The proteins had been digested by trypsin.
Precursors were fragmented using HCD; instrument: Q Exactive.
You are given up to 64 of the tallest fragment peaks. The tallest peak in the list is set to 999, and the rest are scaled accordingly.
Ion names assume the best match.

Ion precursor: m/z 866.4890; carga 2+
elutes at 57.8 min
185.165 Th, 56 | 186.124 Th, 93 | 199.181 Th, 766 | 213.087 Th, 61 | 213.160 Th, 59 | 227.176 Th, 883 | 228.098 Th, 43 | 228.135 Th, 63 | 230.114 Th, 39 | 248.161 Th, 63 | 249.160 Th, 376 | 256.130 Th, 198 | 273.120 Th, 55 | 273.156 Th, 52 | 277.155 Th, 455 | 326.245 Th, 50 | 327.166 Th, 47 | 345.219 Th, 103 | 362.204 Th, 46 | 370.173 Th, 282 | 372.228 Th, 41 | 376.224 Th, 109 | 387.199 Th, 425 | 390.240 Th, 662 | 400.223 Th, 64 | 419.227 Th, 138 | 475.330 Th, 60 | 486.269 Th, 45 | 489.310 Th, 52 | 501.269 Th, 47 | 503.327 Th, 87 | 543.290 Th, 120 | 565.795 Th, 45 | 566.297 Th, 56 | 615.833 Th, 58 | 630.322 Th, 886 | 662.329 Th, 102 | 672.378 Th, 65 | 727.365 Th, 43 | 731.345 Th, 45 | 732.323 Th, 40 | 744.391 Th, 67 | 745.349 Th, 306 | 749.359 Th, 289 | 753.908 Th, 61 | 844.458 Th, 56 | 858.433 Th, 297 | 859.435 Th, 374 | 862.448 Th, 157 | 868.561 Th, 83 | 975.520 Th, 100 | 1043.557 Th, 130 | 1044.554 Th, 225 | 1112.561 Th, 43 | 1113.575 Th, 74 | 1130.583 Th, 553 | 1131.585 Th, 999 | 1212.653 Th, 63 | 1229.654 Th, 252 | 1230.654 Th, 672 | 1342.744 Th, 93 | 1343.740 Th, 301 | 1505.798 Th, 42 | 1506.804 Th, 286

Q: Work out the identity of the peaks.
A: 185.165 = internal-LV-CO, 199.181 = a2, 213.087 = internal-PD, 213.160 = internal-LV, 227.176 = b2, 249.160 = internal-IY-CO, 273.120 = y2-NH3, 273.156 = internal-SK(+57.02), 277.155 = internal-IY, 370.173 = y3-NH3, 372.228 = b3-H2O, 376.224 = internal-YLV, 387.199 = y3, 390.240 = b3, 475.330 = a4, 486.269 = y4, 489.310 = internal-IYLV, 501.269 = internal-SK(+57.02)LD, 503.327 = b4, 543.290 = y5, 565.795 = y10 2+, 566.297 = y10 2+ isotope, 630.322 = y6, 744.391 = y13-H2O 2+, 745.349 = y7, 858.433 = y8, 1043.557 = y9, 1130.583 = y10, 1229.654 = y11, 1342.744 = y12, 1505.798 = y13

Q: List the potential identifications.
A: LIYLVSK(+57.02)LDSGVPDR (prob. 90%)

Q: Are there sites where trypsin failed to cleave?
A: None present.